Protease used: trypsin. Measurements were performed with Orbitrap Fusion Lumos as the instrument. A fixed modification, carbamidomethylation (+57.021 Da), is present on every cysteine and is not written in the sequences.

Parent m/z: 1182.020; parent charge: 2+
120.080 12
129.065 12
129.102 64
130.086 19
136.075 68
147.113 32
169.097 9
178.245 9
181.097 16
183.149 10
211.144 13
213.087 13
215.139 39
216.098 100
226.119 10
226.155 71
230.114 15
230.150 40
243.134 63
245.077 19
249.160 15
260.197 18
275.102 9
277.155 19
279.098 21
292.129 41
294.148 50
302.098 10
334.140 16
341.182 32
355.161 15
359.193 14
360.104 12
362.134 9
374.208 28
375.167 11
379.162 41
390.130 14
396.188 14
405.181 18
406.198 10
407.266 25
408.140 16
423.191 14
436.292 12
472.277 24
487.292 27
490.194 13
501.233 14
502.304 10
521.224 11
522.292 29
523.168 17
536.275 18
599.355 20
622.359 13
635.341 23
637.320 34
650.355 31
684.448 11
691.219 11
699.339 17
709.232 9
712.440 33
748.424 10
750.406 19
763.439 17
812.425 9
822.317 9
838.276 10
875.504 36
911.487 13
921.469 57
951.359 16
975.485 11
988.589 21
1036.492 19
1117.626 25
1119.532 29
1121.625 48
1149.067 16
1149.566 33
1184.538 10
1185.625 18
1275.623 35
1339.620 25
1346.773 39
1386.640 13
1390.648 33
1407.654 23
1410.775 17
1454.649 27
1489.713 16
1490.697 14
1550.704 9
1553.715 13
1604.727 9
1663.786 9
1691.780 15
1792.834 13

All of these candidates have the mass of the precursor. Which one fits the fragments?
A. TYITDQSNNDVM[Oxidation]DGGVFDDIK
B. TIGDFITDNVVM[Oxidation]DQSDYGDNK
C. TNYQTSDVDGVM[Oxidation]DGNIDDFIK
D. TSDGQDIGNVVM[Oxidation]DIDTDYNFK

The peptide is TNYQTSDVDGVM[Oxidation]DGNIDDFIK (C). How many b and y ions does each candidate match? 3 for A, 2 for B, 13 for C and 1 for D.

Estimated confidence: confident, 99%
Matched peaks:
* 120.08 = imm. F
* 129.10 = y1-H2O
* 130.09 = y1-NH3
* 136.08 = imm. Y
* 147.11 = y1
* 216.10 = b2
* 260.20 = y2
* 362.13 = b3-NH3
* 379.16 = b3
* 407.27 = y3
* 490.19 = b4-NH3
* 522.29 = y4
* 637.32 = y5
* 750.41 = y6
* 921.47 = y8
* 1036.49 = y9
* 1119.53 = y10-CH4SO
* 1275.62 = y12-CH4SO
* 1339.62 = y12
* 1390.65 = y13-CH4SO
* 1454.65 = y13
* 1489.71 = y14-CH4SO
* 1553.72 = y14
* 1691.78 = y16-CH4SO
* 1792.83 = y17-CH4SO
Probable second peptide in the scan: IEYDEDGEPKPIYLYLEM[Oxidation]K, charge 2, m/z 1181.06; its peaks: b2 243.13, y2 294.15, b3 406.20, y3 423.19, b4 521.22, y4 536.28, y5 699.34, y6 812.43, b7 822.32, b8 951.36, y7 975.49, y9 1185.63, b12 1386.64, y11 1410.78